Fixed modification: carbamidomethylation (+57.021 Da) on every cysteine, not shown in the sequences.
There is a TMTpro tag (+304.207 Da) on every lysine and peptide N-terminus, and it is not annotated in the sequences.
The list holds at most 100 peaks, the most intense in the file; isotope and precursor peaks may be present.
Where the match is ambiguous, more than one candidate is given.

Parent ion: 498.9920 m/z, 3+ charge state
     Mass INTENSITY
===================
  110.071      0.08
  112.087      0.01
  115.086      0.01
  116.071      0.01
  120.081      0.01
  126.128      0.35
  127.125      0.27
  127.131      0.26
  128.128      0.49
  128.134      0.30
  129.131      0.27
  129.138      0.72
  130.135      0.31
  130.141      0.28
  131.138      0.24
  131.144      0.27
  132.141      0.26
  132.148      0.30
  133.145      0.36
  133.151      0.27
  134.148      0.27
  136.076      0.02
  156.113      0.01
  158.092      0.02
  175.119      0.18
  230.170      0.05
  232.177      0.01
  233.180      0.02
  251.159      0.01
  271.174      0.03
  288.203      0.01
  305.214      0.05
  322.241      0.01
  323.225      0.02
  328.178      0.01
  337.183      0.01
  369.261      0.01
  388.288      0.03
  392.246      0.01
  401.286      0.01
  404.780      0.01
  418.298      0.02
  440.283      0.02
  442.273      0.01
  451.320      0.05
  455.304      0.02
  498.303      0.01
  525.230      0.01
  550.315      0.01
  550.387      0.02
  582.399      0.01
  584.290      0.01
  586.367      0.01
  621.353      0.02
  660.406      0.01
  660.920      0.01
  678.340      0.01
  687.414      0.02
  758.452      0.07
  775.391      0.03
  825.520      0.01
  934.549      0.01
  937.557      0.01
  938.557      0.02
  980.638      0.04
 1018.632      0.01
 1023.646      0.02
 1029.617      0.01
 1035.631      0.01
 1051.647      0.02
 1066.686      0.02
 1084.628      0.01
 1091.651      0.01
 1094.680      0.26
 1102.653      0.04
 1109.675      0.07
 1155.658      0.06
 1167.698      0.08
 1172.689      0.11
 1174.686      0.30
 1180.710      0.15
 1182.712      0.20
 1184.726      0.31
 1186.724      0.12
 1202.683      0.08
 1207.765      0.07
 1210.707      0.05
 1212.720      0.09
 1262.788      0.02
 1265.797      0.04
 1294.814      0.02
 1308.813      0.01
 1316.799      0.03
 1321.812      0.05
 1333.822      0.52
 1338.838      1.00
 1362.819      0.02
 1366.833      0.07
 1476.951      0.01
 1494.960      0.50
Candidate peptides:
* KATANILR (confidence 0.90)
Modified residues: only the fixed ones | Formula: C54[13C]14H121N15[15N]4O17 | Calculated monoisotopic mass: 1493.9539 Da | Intensity explained: 61% | Bonds covered: 7 of 7 | Stretches of unproven order: none
Annotated peaks: tag reporter 129.138, precursor 1494.960, tag reporter 128.128, tag reporter 133.145, tag reporter 126.128, tag reporter 130.135, tag reporter 132.148, tag reporter 128.134, tag reporter 130.141, tag reporter 127.125, tag reporter 134.148, tag reporter 129.131, tag reporter 131.144, tag reporter 133.151, b5 1094.680, tag reporter 127.131, tag reporter 132.141, tag reporter 131.138, y1 175.119, y7 758.452, b6 1207.765, whole tag 305.214, b4 980.638, y2-NH3 271.174, y6 687.414, y1-NH3 158.092, b3++ 455.304, a5 1066.686, b1++ 369.261, y5 586.367, y2 288.203, imm(R-NH3) 112.087, b2++ 404.780, y3 401.286

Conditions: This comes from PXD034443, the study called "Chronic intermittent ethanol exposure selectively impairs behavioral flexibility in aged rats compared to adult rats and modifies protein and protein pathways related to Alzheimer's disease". The biological material was derived from Rattus norvegicus. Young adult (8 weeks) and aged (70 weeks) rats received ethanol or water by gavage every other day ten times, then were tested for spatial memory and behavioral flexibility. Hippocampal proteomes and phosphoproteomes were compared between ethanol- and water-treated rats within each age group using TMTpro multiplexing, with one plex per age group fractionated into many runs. Experimental condition: material: hippocampus; time: young adult (8 weeks old at start); tmt mix: ethanol gavage and water gavage rats; fraction: 18. Proteins were proteolysed with trypsin. The measurements were made on Q Exactive HF.